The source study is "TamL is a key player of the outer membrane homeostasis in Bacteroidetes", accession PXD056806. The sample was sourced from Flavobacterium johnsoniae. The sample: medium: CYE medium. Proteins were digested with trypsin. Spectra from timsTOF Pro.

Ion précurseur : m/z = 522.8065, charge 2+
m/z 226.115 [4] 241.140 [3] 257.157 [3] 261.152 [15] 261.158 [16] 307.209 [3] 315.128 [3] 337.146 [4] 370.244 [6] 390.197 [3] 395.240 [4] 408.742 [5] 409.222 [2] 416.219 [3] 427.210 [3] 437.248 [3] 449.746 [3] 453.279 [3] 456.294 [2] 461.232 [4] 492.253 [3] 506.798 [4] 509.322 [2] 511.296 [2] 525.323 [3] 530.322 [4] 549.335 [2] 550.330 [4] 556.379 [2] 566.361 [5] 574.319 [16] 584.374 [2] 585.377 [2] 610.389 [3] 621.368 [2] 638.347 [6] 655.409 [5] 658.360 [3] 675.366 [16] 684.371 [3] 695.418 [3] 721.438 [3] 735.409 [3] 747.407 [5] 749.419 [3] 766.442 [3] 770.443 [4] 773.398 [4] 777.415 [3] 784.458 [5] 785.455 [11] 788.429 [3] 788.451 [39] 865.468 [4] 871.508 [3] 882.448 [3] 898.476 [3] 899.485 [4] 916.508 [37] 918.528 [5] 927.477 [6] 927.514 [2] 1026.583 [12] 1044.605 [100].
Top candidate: KQLTIAENK, near certain
Chemical formula: C45H81N13O15 | Calculated mass: 1043.5975 Da | Precursor error: +0.9 ppm | Intensity explained: 62% | Bonds covered: 8 of 8 | Precursor neutral mass: 1043.598 Da
Fragment annotation:
y2 +NK 261.16
y3 +E 390.20
y4 +A 461.23
y5 +I 574.32
y6 +T 675.37
y7 +L 788.45
y8 +Q 916.51
b2 +KQ 257.16
b3 +L 370.24
b5 +TI 584.37
b6 +A 655.41
b7 +E 784.46
b8^2+ +N 449.75
y7-H2O 770.44
y8-NH3 899.49
b4-H2O 453.28
b5-H2O 566.36
b7-H2O 766.44
a5 556.38
parent 1044.61
int(AEN) 315.13